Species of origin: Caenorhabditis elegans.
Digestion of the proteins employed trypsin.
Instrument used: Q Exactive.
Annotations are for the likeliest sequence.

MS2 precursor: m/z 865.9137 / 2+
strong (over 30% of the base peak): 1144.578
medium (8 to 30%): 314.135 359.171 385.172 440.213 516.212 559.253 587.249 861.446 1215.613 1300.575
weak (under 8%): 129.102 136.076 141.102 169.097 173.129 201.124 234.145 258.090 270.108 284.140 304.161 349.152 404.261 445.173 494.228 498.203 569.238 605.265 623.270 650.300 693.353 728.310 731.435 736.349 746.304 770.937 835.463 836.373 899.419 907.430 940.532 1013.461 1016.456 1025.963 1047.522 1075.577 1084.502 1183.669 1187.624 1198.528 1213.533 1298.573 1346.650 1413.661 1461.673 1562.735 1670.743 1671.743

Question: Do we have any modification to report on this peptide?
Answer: No.

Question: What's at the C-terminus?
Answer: R, that is, arginine.

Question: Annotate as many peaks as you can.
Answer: {"y2 +ER": 304.161, "y5 +FIE": 693.353, "y7 +PA": 861.446, "y8 +W": 1047.522, "y9 +P": 1144.578, "y10 +A": 1215.613, "y11 +M": 1346.650, "y12 +D": 1461.673, "y13 +T": 1562.735, "b2 +AP": 169.097, "b4 +TD": 385.172, "b5 +M": 516.212, "b6 +A": 587.249, "b5-H2O": 498.203, "b6-H2O": 569.238, "a2": 141.102, "a6": 559.253, "int PW": 284.140, "int PTD": 314.135, "int PTDM": 445.173}

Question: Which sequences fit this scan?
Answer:
- APTDMAPWPAFIEER	very high

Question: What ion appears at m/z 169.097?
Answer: mz=169.097; ion=b2; description=the first 2 residues (AP), charge 1+